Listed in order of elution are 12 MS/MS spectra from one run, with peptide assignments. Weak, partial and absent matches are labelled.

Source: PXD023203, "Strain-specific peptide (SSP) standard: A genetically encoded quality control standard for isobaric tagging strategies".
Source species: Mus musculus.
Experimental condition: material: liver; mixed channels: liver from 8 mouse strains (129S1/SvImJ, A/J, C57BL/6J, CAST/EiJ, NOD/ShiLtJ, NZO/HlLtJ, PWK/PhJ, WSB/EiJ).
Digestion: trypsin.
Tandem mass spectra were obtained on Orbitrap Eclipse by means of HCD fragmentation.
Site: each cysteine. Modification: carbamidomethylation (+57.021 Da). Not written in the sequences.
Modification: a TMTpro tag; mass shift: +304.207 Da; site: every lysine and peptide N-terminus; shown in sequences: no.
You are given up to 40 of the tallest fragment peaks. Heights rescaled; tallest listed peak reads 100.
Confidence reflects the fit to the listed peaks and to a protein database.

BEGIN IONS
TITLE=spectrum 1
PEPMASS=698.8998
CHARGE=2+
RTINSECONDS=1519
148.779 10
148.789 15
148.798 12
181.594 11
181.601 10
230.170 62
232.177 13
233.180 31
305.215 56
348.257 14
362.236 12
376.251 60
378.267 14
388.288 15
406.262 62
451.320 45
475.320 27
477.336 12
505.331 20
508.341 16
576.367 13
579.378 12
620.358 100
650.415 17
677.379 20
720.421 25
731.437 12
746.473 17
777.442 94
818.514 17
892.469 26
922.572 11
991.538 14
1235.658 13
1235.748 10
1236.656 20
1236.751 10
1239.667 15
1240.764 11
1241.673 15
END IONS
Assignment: TVDGPS(fo)GK (fairly confident, 90%)
Mass error: -0.3 ppm | Bonds covered: 6 of 7 | Measured neutral mass: 1395.785 Da | Order not shown by the fragments: P5-S6
Explained peaks: 305.215 = intact tag | 378.267 = a1 | 406.262 = b1 | 451.320 = y1 | 477.336 = a2 | 505.331 = b2 | 508.341 = y2 | 620.358 = b3 | 677.379 = b4 | 720.421 = y4 | 777.442 = y5 | 892.469 = y6 | 991.538 = y7

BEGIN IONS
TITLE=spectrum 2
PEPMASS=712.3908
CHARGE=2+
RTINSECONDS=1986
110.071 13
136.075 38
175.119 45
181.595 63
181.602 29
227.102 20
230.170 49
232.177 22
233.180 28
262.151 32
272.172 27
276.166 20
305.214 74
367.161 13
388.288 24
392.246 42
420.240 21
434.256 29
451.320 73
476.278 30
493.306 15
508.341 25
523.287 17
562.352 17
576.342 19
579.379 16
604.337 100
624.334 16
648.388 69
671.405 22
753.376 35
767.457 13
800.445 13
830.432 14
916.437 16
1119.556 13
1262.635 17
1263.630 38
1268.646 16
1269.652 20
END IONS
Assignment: SMTEYGK (confident, 99%)
Mass error: -0.2 ppm | Bonds covered: 6 of 6 | From protein: Apolipoprotein A-II (Apoa2, A7YL62) | Measured neutral mass: 1422.767 Da | Order not shown by the fragments: none
Explained peaks: 136.075 = imm Y | 305.214 = intact tag | 392.246 = b1 | 451.320 = y1 | 508.341 = y2 | 523.287 = b2 | 624.334 = b3 | 671.405 = y3 | 753.376 = b4 | 800.445 = y4 | 916.437 = b5

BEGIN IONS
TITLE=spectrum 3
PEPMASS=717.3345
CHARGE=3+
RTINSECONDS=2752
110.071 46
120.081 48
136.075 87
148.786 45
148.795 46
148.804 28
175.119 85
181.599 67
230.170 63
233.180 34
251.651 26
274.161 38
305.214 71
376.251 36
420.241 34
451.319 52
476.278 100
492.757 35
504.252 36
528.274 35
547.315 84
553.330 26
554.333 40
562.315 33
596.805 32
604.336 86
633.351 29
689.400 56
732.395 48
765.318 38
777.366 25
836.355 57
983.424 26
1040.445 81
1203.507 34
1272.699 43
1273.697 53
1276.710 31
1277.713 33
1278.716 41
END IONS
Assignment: GNAGQTNYGFANS(fo)TMER (tentative, 50%); or GNAGQTNYGFANST(fo)MER (doubtful, 35%)
Same sequence; the site is what is uncertain.
From protein: Fatty acid synthase (Fasn, P19096) | Measured neutral mass: 2148.982 Da
Explained peaks (best match): 120.081 = imm F | 136.075 = imm Y | 175.119 = y1 | 305.214 = intact tag | 476.278 = b2 | 547.315 = b3 | 604.336 = b4 | 732.395 = b5 | 765.318 = y6 | 836.355 = y7 | 983.424 = y8 | 1040.445 = y9 | 1203.507 = y10

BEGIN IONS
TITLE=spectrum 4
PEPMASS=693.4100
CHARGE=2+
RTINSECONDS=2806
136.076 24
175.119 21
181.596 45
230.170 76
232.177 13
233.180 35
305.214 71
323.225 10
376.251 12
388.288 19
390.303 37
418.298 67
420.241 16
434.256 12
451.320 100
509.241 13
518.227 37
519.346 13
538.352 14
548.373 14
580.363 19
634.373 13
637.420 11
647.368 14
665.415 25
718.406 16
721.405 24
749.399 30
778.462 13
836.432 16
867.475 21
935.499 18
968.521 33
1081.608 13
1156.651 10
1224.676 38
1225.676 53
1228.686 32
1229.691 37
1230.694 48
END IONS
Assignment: LTS(fo)DSVK (leaning, 75%); or LTSDS(fo)VK (doubtful, 10%)
Same sequence; the site is what is uncertain.
Measured neutral mass: 1384.805 Da
Explained peaks (best match): 305.214 = intact tag | 390.303 = a1 | 418.298 = b1 | 451.320 = y1 | 519.346 = b2 | 634.373 = b3 | 637.420 = y3 | 721.405 = a4 | 749.399 = b4 | 836.432 = b5 | 867.475 = y5 | 935.499 = b6 | 968.521 = y6

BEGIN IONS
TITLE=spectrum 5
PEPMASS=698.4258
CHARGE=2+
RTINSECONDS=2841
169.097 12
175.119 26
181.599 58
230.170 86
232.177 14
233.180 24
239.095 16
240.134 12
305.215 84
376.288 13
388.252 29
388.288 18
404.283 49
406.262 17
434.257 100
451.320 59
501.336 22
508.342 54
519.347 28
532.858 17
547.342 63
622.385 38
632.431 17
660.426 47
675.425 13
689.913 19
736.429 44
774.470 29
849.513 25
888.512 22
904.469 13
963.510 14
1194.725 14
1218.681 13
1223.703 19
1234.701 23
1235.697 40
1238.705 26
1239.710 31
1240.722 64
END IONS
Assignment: T(fo)ILNNGK (fairly confident, 85%)
Mass error: -0.6 ppm | Bonds covered: 6 of 6 | From protein: Carbonic anhydrase 3 (Ca3, P16015) | Measured neutral mass: 1394.837 Da | Order not shown by the fragments: none
Explained peaks: 305.215 = intact tag | 406.262 = a1 | 434.257 = b1 | 451.320 = y1 | 508.342 = y2 | 519.347 = a2 | 547.342 = b2 | 622.385 = y3 | 632.431 = a3 | 660.426 = b3 | 689.913 = parent-NH3++ | 736.429 = y4 | 774.470 = b4 | 849.513 = y5 | 888.512 = b5

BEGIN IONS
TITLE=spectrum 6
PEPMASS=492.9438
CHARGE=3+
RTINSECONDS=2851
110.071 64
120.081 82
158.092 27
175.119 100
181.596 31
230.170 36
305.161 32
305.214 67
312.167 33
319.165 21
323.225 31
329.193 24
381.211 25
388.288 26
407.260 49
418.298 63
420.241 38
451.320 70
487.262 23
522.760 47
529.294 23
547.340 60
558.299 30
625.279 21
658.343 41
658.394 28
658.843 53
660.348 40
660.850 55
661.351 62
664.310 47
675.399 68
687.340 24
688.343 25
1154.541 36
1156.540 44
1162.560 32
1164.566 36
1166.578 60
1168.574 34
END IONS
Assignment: IEQIEAGTPGR picked at isotope +2 (fairly confident, 90%)
Bonds covered: 8 of 10 | From protein: Thioredoxin reductase 1, cytoplasmic (Txnrd1, Q9JMH6) | Measured neutral mass: 1475.810 Da (M+2 peak) | Order not shown by the fragments: G7-T8, P9-G10
Explained peaks: 158.092 = y1-NH3 | 175.119 = y1 | 305.214 = intact tag | 312.167 = y3-NH3 | 329.193 = y3 | 418.298 = b1 | 487.262 = y5 | 547.340 = b2 | 558.299 = y6 | 675.399 = b3 | 687.340 = y7 | 688.343 = y7 13C

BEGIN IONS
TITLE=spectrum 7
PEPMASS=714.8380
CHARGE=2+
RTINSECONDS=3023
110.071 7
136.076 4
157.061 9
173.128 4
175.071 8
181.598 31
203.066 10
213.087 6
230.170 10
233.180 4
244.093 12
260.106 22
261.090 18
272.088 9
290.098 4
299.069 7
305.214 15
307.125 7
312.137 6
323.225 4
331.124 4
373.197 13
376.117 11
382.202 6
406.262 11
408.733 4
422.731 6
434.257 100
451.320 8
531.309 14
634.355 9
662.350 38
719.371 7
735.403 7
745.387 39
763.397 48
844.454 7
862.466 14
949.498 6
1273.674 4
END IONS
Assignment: EPMTVSSDQM (confident, 99%)
Mass error: +1.2 ppm | Bonds covered: 6 of 9 | From protein: Carbonic anhydrase 3 (Ca3, P16015) | Measured neutral mass: 1427.661 Da | Order not shown by the fragments: S7-M10
Explained peaks: 157.061 = int. SS-H2O | 175.071 = int. SS | 203.066 = int. SD | 244.093 = int. DQ | 260.106 = y2-H2O | 261.090 = y2-NH3 | 272.088 = int. SSD-H2O | 290.098 = int. SSD | 305.214 = intact tag | 331.124 = int. SDQ | 376.117 = y3-NH3 | 406.262 = a1 | 434.257 = b1 | 531.309 = b2 | 634.355 = a3 | 662.350 = b3 | 735.403 = a4 | 745.387 = b4-H2O | 763.397 = b4 | 844.454 = b5-H2O | 862.466 = b5 | 949.498 = b6

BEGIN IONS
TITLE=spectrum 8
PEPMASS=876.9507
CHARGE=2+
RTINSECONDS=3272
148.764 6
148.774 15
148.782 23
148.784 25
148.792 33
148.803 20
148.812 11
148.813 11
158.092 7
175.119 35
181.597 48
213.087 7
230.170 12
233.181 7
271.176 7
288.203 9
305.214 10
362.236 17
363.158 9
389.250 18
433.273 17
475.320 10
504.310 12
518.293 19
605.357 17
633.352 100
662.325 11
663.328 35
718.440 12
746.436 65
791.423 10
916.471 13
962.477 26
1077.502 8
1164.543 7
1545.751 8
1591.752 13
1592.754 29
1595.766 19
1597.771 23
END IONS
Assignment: GLNSDS(fo)VTEETLR (tentative, 50%); or GLNSDSVT(fo)EETLR (doubtful, 35%)
Same sequence; the site is what is uncertain.
From protein: Carbamoyl-phosphate synthase [ammonia], mitochondrial (Cps1, Q8C196) | Measured neutral mass: 1751.887 Da
Explained peaks (best match): 158.092 = y1-NH3 | 175.119 = y1 | 271.176 = y2-NH3 | 288.203 = y2 | 305.214 = intact tag | 362.236 = b1 | 389.250 = y3 | 475.320 = b2 | 518.293 = y4 | 791.423 = b5 | 962.477 = y8 | 1077.502 = y9 | 1164.543 = y10

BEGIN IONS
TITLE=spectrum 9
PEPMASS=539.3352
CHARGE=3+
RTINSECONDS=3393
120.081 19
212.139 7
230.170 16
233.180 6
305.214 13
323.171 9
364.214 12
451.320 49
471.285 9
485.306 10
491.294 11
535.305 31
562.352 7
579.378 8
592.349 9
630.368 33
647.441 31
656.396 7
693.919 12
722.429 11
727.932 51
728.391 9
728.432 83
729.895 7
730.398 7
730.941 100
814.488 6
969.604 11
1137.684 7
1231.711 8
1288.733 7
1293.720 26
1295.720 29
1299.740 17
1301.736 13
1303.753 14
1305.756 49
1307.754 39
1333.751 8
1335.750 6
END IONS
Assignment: WRPPQPVK (confident, 98%)
Mass error: -1.1 ppm | Bonds covered: 4 of 7 | From protein: Carbonic anhydrase 3 (Ca3, P16015) | Measured neutral mass: 1614.984 Da | Order not shown by the fragments: P3-Q5, P6-V7
Explained peaks: 305.214 = intact tag | 364.214 = b3-NH3++ | 451.320 = y1 | 485.306 = y6++ | 491.294 = b1 | 630.368 = b2-NH3 | 647.441 = y3 | 969.604 = y6

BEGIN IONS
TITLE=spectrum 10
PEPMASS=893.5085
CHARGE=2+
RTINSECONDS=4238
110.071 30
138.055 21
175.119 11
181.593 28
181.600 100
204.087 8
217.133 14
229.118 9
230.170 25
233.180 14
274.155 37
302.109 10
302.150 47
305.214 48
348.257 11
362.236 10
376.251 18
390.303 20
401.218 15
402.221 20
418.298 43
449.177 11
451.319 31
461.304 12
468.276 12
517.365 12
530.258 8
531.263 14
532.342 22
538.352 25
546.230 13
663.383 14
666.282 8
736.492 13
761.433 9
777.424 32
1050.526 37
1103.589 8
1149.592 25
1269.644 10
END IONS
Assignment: LVS(fo)ESSDVVSK (leaning, 80%)
Measured neutral mass: 1785.002 Da
Explained peaks: 305.214 = intact tag | 390.303 = a1 | 418.298 = b1 | 451.319 = y1 | 517.365 = b2 | 538.352 = y2 | 736.492 = y4 | 761.433 = b4 | 1050.526 = b7 | 1149.592 = b8 | 1269.644 = y9

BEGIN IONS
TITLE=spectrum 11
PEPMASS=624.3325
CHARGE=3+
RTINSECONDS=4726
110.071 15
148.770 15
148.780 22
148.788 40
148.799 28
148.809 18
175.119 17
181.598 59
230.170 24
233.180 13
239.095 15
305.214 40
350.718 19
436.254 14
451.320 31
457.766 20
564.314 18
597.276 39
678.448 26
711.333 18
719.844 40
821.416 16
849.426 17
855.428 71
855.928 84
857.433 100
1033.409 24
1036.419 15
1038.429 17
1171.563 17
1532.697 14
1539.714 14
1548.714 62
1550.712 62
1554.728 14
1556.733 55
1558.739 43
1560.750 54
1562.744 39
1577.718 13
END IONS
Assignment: MQTYEVDLNK with a sodium ion in place of a proton (+21.982 Da) (unlocalised) (tentative, 40%)
Measured neutral mass: 1869.976 Da
Explained peaks: 305.214 = intact tag | 436.254 = b1 | 451.320 = y1 | 457.766 = y5++ | 564.314 = b2 | 678.448 = y3

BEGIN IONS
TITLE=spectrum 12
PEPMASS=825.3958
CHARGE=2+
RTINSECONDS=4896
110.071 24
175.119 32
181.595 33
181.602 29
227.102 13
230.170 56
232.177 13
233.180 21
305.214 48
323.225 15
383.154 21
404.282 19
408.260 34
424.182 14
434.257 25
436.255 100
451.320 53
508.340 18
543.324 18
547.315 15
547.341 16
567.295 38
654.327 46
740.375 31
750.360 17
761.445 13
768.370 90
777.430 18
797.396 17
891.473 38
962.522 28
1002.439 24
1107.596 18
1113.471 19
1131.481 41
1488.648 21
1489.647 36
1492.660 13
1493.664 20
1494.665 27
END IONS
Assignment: VDEVLYEDSPAS and a sodium ion in place of a proton (+21.982 Da), position not fixed by the fragments (doubtful, 30%); or SSCSM(ox)ETISTAR (doubtful, 10%)
Another sequence also explains some of the peaks.
Measured neutral mass: 1648.777 Da
Explained peaks (best match): 305.214 = intact tag | 404.282 = b1 | 1002.439 = y9 | 1113.471 = y10-H2O | 1131.481 = y10